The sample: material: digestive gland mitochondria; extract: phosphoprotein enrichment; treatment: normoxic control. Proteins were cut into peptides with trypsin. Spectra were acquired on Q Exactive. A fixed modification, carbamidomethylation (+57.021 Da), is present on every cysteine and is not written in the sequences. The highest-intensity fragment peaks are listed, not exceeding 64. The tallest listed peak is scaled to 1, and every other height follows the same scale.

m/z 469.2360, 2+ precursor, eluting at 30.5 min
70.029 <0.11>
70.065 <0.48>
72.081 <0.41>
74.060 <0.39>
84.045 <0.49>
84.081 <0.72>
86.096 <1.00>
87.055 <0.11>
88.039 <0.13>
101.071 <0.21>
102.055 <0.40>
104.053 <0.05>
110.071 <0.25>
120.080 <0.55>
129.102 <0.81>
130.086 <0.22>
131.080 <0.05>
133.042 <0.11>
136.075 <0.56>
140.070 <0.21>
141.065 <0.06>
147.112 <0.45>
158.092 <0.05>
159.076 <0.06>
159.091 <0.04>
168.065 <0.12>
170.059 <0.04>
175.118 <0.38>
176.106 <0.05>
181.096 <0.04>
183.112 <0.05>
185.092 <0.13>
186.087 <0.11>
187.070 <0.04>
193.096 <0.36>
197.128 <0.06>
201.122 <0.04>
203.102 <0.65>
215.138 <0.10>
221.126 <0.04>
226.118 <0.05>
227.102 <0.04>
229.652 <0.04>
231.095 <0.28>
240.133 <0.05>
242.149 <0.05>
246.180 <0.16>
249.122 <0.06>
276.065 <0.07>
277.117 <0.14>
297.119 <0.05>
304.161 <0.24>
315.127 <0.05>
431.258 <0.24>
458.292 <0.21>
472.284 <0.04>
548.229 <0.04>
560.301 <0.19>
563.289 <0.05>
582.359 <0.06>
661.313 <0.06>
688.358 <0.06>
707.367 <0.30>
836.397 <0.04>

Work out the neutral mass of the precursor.
936.457 Da, found by subtracting 1.00728 from the m/z and multiplying the difference by 2.

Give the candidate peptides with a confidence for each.
TEFEGQVK 0.99

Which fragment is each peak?
  72.081 imm(V)
  74.060 a1
  84.045 imm(E-H2O)
  84.081 imm(K-NH3)
  101.071 imm(Q)
  102.055 imm(E)
  120.080 imm(F)
  129.102 y1-H2O
  130.086 y1-NH3
  147.112 y1
  203.102 a2
  231.095 b2
  246.180 y2
  297.119 EGQ-H2O internal
  315.127 EGQ internal
  431.258 y4
  560.301 y5
  707.367 y6

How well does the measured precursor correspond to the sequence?
+2.3 ppm, based on a calculated m/z of 469.2349.

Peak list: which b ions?
b2.